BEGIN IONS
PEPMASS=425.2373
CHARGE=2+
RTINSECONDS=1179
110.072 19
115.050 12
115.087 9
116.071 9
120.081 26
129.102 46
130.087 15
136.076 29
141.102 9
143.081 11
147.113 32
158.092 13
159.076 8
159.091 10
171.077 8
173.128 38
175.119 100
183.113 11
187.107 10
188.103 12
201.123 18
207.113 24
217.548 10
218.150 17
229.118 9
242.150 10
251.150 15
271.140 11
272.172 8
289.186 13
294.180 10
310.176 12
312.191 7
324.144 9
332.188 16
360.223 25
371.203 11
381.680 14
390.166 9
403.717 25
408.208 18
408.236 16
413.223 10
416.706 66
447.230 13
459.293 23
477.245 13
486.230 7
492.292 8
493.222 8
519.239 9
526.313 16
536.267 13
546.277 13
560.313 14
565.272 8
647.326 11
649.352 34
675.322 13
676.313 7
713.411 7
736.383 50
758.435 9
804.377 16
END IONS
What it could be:
1. LSLQSSSK (99%)
PTMs: none
Elemental formula: C35H64N10O14
Theoretical neutral mass: 848.4603 Da
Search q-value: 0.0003
Organism: Phaffia rhodozyma
Measured neutral mass: 848.460 Da
Order not shown by the fragments: none
Fragment assignments: {"y(1)-18": 129.102, "y(1)-17": 130.087, "y(1)": 147.113, "a(2)": 173.128, "b(2)-18": 183.113, "b(2)": 201.123, "y(4)": 408.208, "y(5)-17": 519.239, "y(5)": 536.267, "y(6)": 649.352, "y(7)": 736.383}

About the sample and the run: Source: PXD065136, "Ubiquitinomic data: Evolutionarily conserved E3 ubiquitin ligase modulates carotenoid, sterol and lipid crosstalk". The sample derives from Phaffia rhodozyma. Experimental condition: strain: CBS 6938; genotype: wild type; material: cells; time: 12 h culture; extract: K-ε-GG ubiquitin remnant peptide enrichment. Enzyme: trypsin. Instrument and fragmentation method: Q Exactive HF-X, HCD.